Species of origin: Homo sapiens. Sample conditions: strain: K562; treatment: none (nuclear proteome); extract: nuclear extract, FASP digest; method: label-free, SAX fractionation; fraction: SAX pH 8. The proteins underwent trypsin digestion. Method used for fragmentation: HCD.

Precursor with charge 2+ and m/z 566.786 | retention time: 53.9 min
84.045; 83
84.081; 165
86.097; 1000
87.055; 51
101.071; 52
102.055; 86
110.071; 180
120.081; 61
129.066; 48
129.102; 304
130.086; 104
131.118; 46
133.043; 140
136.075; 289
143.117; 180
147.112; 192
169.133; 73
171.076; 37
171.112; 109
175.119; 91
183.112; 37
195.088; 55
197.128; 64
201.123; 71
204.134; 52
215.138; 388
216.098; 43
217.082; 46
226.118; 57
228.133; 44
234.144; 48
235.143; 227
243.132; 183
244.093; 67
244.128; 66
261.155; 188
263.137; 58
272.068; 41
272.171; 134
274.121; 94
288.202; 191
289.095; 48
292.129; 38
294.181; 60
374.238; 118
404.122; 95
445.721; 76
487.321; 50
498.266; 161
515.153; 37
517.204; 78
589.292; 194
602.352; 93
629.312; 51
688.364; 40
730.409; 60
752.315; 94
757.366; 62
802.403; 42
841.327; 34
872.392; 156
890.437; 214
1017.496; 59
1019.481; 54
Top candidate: LEC(+57.02)QDIINK
Assignment confidence: 0.99
Molecular formula: C47H81N13O17S
Monoisotopic mass: 1131.5594 Da
Bonds covered: 8 of 8
Precursor neutral mass: 1131.557 Da
Marked peaks: 84.045 [immonium E-H2O], 84.081 [immonium K-NH3], 86.097 [immonium L/I], 87.055 [immonium N], 101.071 [immonium Q], 102.055 [immonium E], 129.102 [y1-H2O+], 130.086 [y1-NH3+], 133.043 [immonium C(cam)], 147.112 [y1+], 215.138 [a2+], 243.132 [b2+], 244.128 [y2-NH3+], 261.155 [y2+], 374.238 [y3+], 404.122 [internal-C(+57.02)QD], 445.721 [y7++], 487.321 [y4+], 517.204 [internal-C(+57.02)QDI], 602.352 [y5+], 730.409 [y6+], 890.437 [y7+], 1019.481 [y8+]